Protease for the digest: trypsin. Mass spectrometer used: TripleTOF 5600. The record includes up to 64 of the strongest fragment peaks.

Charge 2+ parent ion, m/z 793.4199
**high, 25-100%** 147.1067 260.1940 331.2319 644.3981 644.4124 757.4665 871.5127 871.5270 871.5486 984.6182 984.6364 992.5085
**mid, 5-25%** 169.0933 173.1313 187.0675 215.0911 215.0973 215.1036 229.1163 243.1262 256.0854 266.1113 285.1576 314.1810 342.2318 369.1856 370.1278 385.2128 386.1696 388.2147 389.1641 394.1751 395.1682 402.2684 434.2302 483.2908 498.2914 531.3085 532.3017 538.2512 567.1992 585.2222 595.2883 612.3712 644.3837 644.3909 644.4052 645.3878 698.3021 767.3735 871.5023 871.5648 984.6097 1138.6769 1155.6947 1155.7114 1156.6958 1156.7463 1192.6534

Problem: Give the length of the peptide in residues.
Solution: A total of 15 residues.

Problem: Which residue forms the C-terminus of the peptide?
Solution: Lysine, written K.

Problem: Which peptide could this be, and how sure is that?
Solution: VDSEGNINIIEAAIK (0.99)

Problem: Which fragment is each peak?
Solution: b2+ 215.1036, y2+ 260.1940, int. GNI 285.1576, y3+ 331.2319, y4+ 402.2684, y5+ 531.3085, b6-NH3+ 585.2222, y6+ 644.3981, b7-NH3+ 698.3021, y8+ 871.5270, y9+ 984.6097, y11+ 1155.6947, y11+ iso1 1156.6958